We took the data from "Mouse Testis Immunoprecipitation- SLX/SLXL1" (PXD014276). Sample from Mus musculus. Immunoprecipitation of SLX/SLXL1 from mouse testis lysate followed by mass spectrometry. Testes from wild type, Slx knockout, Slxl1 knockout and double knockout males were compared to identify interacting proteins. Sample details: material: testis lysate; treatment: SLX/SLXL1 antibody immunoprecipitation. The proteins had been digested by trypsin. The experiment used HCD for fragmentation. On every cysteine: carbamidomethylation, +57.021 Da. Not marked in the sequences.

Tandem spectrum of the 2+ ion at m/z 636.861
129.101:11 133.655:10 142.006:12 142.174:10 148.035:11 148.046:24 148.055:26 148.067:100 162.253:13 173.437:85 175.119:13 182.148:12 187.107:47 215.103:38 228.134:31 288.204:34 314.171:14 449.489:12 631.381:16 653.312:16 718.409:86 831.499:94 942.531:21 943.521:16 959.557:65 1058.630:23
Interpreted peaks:
| m/z | ion |
|---|---|
| 175.119 | y1 |
| 288.204 | y2 |
| 631.381 | y5 |
| 718.409 | y6 |
| 831.499 | y7 |
| 959.557 | y8 |
| 1058.630 | y9 |
| 215.103 | b2 |
| 314.171 | b3 |
| 942.531 | y8-NH3 |
| 187.107 | a2 |
| 228.134 | VQ internal |
Interpretation: DVVQLSTLEIR [0.99]
Mods: none; Chemical formula: C55H97N15O19; Calculated mass: 1271.7085 Da; Matched intensity: 57%; Cleavages seen: 7 of 10; Protein match: Coiled-coil domain-containing protein 169 (Ccdc169, Q8BXX9); Measured neutral mass: 1271.707 Da; Order not fixed by the main ion series: D1-V2, T7-E9